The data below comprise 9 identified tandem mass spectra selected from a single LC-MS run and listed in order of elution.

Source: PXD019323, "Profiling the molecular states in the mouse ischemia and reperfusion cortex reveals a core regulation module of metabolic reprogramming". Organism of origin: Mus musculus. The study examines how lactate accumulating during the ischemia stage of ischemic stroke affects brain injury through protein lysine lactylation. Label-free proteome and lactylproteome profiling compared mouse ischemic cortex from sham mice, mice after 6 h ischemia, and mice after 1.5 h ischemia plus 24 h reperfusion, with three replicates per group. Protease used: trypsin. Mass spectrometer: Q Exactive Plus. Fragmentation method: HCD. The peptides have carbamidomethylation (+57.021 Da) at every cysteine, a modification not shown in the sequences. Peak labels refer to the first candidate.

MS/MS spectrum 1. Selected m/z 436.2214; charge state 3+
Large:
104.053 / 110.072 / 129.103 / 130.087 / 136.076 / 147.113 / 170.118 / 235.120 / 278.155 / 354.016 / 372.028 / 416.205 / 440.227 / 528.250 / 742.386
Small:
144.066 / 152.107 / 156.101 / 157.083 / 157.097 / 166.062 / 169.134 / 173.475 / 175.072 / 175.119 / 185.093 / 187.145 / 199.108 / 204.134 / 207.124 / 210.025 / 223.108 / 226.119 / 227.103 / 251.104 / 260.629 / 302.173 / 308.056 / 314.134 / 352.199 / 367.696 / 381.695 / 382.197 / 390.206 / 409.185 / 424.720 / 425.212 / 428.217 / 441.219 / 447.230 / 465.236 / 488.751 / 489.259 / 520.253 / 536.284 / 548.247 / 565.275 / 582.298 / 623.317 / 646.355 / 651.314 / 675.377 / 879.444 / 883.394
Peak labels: 104.053 = M immonium, 110.072 = H immonium, 129.103 = y1-H2O, 130.087 = y1-NH3, 136.076 = Y immonium, 147.113 = y1, 157.083 = b3-H2O++, 157.097 = internal SP-CO, 185.093 = internal SP, 207.124 = internal PH-CO, 223.108 = internal SY-CO, 226.119 = b2-H2O, 227.103 = b2-NH3, 235.120 = internal PH, 251.104 = internal SY, 278.155 = y2, 302.173 = internal K[+86.0368]S, 314.134 = b3-NH3, 352.199 = internal HK[+86.0368], 381.695 = b6-NH3++, 390.206 = b6++, 424.720 = b7-H2O++, 425.212 = b7-NH3++, 428.217 = b4, 440.227 = y6++, 441.219 = y3, 447.230 = internal K[+86.0368]SY-H2O, 465.236 = internal K[+86.0368]SY, 488.751 = y7++, 528.250 = y4, 536.284 = internal SPHK[+86.0368], 548.247 = b5-NH3, 565.275 = b5, 742.386 = y5, 879.444 = y6
Assignment: KDSPHK[+86.0368]SYMK [0.90]
Explained intensity: 65%
Neutral mass: 1305.642 Da
Order not shown by the fragments: K1-S3

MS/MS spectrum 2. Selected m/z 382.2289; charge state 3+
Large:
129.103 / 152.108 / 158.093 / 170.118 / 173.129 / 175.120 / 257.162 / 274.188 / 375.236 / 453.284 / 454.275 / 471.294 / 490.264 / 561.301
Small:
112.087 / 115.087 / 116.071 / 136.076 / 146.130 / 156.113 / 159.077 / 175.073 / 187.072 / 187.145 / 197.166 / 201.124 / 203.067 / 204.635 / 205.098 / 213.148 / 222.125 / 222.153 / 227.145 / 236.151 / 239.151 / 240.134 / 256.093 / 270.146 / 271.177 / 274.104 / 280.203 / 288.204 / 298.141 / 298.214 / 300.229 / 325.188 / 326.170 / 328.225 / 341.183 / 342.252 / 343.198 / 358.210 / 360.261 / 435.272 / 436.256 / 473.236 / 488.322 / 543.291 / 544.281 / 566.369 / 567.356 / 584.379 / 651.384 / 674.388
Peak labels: 112.087 = R-NH3 immonium, 158.093 = y1-NH3, 159.077 = internal AD-CO, 173.129 = internal SL-CO, 175.073 = internal DS-CO, 175.120 = y1, 187.072 = internal AD, 201.124 = internal SL, 203.067 = internal DS, 227.145 = b3-H2O++, 236.151 = b3++, 239.151 = b2-H2O, 240.134 = b2-NH3, 256.093 = internal ADS-H2O, 257.162 = b2, 271.177 = y2-NH3, 274.104 = internal ADS, 288.204 = y2, 300.229 = internal K[+86.0368]L-CO, 328.225 = internal K[+86.0368]L, 343.198 = internal QK[+86.0368], 358.210 = y3-NH3, 375.236 = y3, 453.284 = b3-H2O, 471.294 = b3, 473.236 = y4-NH3, 490.264 = y4, 543.291 = y5-H2O, 561.301 = y5, 566.369 = b4-H2O, 567.356 = b4-NH3, 584.379 = b4, 674.388 = y6
Assignment: KQK[+86.0368]LADSLR [0.85]; else K[+86.0368]QKLADSLR [0.05]
Explained intensity: 68%
Neutral mass: 1143.665 Da
Order not shown by the fragments: K1-Q2

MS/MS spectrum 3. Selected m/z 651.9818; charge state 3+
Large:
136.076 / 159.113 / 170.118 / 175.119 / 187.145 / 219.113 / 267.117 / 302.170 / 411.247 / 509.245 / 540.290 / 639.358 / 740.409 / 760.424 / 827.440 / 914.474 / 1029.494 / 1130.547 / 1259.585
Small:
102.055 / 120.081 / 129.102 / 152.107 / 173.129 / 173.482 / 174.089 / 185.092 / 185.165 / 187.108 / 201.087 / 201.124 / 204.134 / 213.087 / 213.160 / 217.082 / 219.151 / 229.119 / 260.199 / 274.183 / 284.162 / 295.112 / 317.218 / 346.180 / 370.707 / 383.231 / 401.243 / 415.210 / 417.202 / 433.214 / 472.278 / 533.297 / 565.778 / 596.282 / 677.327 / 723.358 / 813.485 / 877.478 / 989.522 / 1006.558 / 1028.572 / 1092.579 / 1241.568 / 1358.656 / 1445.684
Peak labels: 102.055 = E immonium, 136.076 = Y immonium, 159.113 = internal SV-CO, 173.129 = internal TV-CO, 175.119 = y1, 187.108 = internal SV, 201.124 = internal TV, 217.082 = internal TD, 229.119 = internal VE, 267.117 = a2, 284.162 = internal K[+86.0368]S-H2O, 295.112 = b2, 302.170 = internal K[+86.0368]S, 346.180 = internal MK[+86.0368], 370.707 = y6++, 383.231 = internal K[+86.0368]SV-H2O, 401.243 = internal K[+86.0368]SV, 411.247 = y3, 417.202 = internal SVET, 433.214 = internal MK[+86.0368]S, 509.245 = b3, 540.290 = y4, 565.778 = y10++, 596.282 = b4, 639.358 = y5, 677.327 = b5-H2O, 723.358 = y13++, 740.409 = y6, 827.440 = y7, 914.474 = y8, 1029.494 = y9, 1130.547 = y10, 1241.568 = y11-H2O, 1259.585 = y11, 1358.656 = y12, 1445.684 = y13
Assignment: YMK[+86.0368]SVETDSSTVEHVR [0.90]
Explained intensity: 60%
Neutral mass: 1952.924 Da
Order not shown by the fragments: Y1-M2, H14-V15

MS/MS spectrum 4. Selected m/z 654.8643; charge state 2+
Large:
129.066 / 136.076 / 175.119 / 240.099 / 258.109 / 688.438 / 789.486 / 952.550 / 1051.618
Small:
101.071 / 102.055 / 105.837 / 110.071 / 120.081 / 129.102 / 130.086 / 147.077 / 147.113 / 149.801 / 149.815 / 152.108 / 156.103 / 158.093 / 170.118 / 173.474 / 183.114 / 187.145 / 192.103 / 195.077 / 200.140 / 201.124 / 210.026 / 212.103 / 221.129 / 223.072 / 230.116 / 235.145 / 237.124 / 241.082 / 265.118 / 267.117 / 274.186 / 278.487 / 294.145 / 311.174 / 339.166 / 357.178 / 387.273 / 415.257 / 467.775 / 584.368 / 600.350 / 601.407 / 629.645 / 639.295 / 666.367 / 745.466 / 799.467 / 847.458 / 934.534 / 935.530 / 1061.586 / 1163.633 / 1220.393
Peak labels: 101.071 = Q immonium, 102.055 = a1, 136.076 = Y immonium, 158.093 = y1-NH3, 175.119 = y1, 230.116 = a2, 237.124 = internal YT-CO, 240.099 = b2-H2O, 241.082 = b2-NH3, 258.109 = b2, 265.118 = internal YT, 274.186 = y2, 339.166 = b3-H2O, 357.178 = b3, 387.273 = y3, 415.257 = internal SK[+86.0368]L, 467.775 = y7-H2O++, 601.407 = y4, 688.438 = y5, 789.486 = y6, 934.534 = y7-H2O, 935.530 = y7-NH3, 952.550 = y7, 1051.618 = y8
Assignment: EQVYTSK[+86.0368]LVR [0.90]
Explained intensity: 69%
Neutral mass: 1307.714 Da
Order not shown by the fragments: E1-Q2

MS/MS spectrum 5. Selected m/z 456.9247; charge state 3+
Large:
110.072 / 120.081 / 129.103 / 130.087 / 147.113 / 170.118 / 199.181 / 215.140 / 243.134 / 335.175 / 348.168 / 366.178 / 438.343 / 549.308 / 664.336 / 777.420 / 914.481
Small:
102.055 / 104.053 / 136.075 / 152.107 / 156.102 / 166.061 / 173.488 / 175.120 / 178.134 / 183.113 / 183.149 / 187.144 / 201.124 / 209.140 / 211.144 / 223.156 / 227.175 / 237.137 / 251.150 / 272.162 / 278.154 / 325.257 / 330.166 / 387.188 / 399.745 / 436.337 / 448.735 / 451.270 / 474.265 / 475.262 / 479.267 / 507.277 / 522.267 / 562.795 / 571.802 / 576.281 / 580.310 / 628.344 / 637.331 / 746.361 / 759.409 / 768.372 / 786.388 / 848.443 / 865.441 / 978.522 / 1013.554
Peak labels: 102.055 = E immonium, 104.053 = M immonium, 110.072 = H immonium, 129.103 = y1-H2O, 130.087 = y1-NH3, 147.113 = y1, 199.181 = a2, 209.140 = internal VH-CO, 215.140 = internal LE-CO, 223.156 = internal HI-CO, 227.175 = b2, 237.137 = internal VH, 243.134 = internal LE, 251.150 = internal HI, 272.162 = internal K[+86.0368]G, 278.154 = y2, 330.166 = internal DK[+86.0368], 335.175 = y3, 348.168 = internal EVH-H2O, 366.178 = internal EVH, 387.188 = internal DK[+86.0368]G, 448.735 = y7-H2O++, 507.277 = y8++, 549.308 = y4, 562.795 = y9-H2O++, 571.802 = y9++, 580.310 = internal HIDK[+86.0368], 628.344 = y10++, 664.336 = y5, 759.409 = y6-H2O, 777.420 = y6, 914.481 = y7, 1013.554 = y8
Assignment: ILEVHIDK[+86.0368]GMK [0.90]
Explained intensity: 66%
Neutral mass: 1367.752 Da
Order not shown by the fragments: none

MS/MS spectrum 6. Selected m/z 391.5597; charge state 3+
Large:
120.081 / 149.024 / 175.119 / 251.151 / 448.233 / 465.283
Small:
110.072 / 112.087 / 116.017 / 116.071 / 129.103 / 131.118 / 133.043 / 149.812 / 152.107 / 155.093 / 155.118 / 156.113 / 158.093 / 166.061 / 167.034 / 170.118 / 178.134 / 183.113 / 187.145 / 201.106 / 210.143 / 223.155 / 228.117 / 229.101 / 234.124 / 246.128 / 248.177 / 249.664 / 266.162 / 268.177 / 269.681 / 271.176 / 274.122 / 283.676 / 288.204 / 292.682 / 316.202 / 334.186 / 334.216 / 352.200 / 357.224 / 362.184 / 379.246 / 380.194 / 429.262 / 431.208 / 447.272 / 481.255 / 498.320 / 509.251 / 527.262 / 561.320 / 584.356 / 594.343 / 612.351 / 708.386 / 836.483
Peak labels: 110.072 = H immonium, 112.087 = R-NH3 immonium, 120.081 = F immonium, 133.043 = C(cam) immonium, 158.093 = y1-NH3, 175.119 = y1, 223.155 = a2, 246.128 = internal LC-CO, 251.151 = b2, 271.176 = y2-NH3, 274.122 = internal LC, 288.204 = y2, 352.200 = internal HK[+86.0368], 431.208 = y3-NH3, 447.272 = b3-H2O, 448.233 = y3, 465.283 = b3, 561.320 = y4, 584.356 = a4, 594.343 = b4-H2O, 612.351 = b4, 708.386 = y5
Assignment: LHK[+86.0368]FLCLR [0.90]
Explained intensity: 55%
Neutral mass: 1171.657 Da
Order not shown by the fragments: L1-H2

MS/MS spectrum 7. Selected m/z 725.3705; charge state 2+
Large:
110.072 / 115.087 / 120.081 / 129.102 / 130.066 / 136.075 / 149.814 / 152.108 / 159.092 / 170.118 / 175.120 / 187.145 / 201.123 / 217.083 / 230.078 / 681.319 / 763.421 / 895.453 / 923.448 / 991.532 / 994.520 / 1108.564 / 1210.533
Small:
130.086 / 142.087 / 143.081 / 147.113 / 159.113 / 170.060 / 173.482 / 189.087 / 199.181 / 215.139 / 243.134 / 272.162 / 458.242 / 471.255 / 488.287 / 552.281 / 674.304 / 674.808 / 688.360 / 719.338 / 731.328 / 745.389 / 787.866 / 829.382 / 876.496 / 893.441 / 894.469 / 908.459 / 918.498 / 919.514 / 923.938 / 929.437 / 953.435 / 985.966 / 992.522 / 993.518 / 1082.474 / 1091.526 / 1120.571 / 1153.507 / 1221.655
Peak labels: 175.120 = y1, 189.087 = a2, 217.083 = b2, 552.281 = y9-NH3++, 763.421 = y6, 876.496 = y7, 991.532 = y8, 1120.571 = y9
Assignment: SELEDIMSK[+86.0368]GVR [0.85]
Explained intensity: 16%
Neutral mass: 1448.726 Da
Order not shown by the fragments: S1-E2, M7-V11

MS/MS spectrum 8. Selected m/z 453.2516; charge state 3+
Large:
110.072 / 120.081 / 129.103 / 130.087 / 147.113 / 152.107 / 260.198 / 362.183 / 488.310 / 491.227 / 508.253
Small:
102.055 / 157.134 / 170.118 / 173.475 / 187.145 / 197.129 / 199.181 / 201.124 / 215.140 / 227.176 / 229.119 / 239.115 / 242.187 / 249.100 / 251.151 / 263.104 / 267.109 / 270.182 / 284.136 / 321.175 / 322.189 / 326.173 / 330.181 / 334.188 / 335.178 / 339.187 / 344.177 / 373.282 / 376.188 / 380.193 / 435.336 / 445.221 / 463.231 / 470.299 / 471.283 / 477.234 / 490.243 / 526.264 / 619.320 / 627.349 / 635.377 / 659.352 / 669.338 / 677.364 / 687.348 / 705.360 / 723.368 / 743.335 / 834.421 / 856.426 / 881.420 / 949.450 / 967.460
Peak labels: 102.055 = a1, 110.072 = H immonium, 120.081 = F immonium, 129.103 = y1-H2O, 130.087 = y1-NH3, 147.113 = y1, 187.145 = y3++, 199.181 = internal LL-CO, 201.124 = internal DL-CO, 215.140 = a2, 227.176 = internal LL, 229.119 = internal DL, 239.115 = internal HE-CO, 242.187 = y2-H2O, 249.100 = internal HE-H2O, 251.151 = internal LH, 260.198 = y2, 263.104 = internal FD, 267.109 = internal HE, 373.282 = y3, 376.188 = internal FDL, 380.193 = b3, 470.299 = y4-H2O, 471.283 = y4-NH3, 477.234 = internal K[+86.0368]FD, 488.310 = y4, 491.227 = b4-H2O, 635.377 = y5, 705.360 = b5-H2O, 723.368 = b5, 967.460 = b7-H2O
Assignment: ELHEK[+86.0368]FDLLK [0.90]
Explained intensity: 60%
Neutral mass: 1356.733 Da
Order not shown by the fragments: E1-H3, E4-K5

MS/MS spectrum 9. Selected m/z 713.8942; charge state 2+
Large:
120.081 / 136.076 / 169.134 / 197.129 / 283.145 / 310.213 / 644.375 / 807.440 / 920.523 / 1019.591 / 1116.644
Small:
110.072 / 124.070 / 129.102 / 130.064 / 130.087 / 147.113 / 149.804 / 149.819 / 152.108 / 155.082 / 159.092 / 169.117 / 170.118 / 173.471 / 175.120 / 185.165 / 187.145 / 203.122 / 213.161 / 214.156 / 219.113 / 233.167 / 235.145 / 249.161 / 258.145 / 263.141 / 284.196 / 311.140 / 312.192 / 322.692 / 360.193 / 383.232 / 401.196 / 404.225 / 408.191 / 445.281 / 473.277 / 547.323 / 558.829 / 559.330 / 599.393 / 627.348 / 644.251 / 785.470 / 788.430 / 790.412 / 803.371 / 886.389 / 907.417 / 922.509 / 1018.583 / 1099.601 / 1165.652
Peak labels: 120.081 = F immonium, 136.076 = Y immonium, 169.134 = internal PV-CO, 175.120 = y1, 185.165 = internal VL-CO, 197.129 = internal PV, 213.161 = internal VL, 283.145 = a2, 284.196 = internal PK[+86.0368]-CO, 310.213 = internal PVL, 311.140 = b2, 312.192 = internal PK[+86.0368], 322.692 = y5++, 360.193 = internal YPV, 383.232 = internal PK[+86.0368]A, 404.225 = y6++, 408.191 = b3, 473.277 = internal YPVL, 547.323 = y4, 558.829 = y9++, 559.330 = y9++ isotope, 627.348 = y5-NH3, 644.375 = y5, 790.412 = y6-NH3, 807.440 = y6, 920.523 = y7, 1019.591 = y8, 1116.644 = y9
Assignment: FYPVLYPK[+86.0368]ASR [0.90]
Explained intensity: 82%
Neutral mass: 1425.774 Da
Order not shown by the fragments: F1-Y2, K8-S10